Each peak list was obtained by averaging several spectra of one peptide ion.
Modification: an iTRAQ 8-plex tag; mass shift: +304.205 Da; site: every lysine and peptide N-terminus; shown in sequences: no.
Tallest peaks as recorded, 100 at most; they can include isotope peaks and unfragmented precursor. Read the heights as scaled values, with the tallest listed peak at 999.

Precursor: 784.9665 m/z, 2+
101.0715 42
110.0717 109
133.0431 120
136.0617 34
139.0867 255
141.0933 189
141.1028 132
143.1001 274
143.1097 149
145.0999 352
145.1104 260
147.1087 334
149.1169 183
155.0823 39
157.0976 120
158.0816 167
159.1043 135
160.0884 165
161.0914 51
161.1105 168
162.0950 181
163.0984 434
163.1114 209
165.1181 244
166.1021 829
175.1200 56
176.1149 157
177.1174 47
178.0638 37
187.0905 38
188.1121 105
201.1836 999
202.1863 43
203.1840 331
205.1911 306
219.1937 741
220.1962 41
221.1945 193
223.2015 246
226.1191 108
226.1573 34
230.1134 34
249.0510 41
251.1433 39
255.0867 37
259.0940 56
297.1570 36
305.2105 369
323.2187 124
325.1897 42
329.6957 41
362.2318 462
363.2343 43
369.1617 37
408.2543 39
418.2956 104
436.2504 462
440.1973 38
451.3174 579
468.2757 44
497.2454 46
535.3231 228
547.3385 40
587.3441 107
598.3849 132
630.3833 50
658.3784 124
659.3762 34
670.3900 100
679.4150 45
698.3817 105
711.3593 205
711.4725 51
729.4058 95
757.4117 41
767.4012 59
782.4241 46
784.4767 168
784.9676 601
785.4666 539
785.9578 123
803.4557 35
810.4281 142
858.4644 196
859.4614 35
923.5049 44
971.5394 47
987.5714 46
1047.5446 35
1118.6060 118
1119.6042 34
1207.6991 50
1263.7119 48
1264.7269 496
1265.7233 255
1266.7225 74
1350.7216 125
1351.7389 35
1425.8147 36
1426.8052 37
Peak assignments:
immonium Q	101.0715
tag ion	305.2105
b1	362.2318
b1 isotope	363.2343
y1	451.3174
b3	587.3441
y2	598.3849
a4	630.3833
b4	658.3784
b4 isotope	659.3762
y3	711.4725
b5	729.4058
prec++	784.9676
prec++ isotope	785.4666
prec++ 2nd isotope	785.9578
b6	858.4644
b6 isotope	859.4614
b7	971.5394
b8	1118.6060
b8 isotope	1119.6042
y8	1207.6991
Possible peptides: {"GPQAAEIFK": 0.90}
PTMs: only the fixed ones
Calculated monoisotopic mass: 1567.9184 Da
Matched intensity: 24%
Bond coverage: 7 of 8
Order not fixed by the main ion series: P2-Q3

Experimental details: Sample origin: Escherichia coli. Fragment ions were generated by HCD.